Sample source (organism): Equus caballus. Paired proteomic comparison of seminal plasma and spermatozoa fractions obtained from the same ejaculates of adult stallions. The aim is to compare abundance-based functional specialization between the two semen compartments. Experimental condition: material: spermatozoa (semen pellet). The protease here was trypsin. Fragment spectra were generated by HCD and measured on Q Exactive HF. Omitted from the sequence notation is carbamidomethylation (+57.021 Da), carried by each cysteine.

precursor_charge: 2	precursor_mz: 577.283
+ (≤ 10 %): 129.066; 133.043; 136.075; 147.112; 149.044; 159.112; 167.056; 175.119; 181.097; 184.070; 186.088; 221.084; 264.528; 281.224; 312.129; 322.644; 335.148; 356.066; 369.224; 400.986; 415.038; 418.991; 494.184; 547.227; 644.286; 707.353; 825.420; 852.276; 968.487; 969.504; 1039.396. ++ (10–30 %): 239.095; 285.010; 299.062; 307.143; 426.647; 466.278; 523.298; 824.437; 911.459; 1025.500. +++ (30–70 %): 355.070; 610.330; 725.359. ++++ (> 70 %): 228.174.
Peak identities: y1+ +R at 175.119, y3+ +PP at 369.224, y4+ +P at 466.278, y5+ +G at 523.298, y6+ +S at 610.330, y7+ +D at 725.359, y8+ +V at 824.437, y9+ +S at 911.459, y10+ +G at 968.487, y11+ +G at 1025.500, b2+ +GA at 129.066, b3+ +G at 186.088, y7-H2O+ at 707.353, b5-H2O+ at 312.129
Putative peptide: GAGGSVDSGPPPR (99%)
Mods: none; Elemental formula: C47H76N16O18; Bonds covered: 10 of 12; From protein: ADAM metallopeptidase domain 21 (LOC111770448, A0A3Q2HFC8); Precursor neutral mass: 1152.551 Da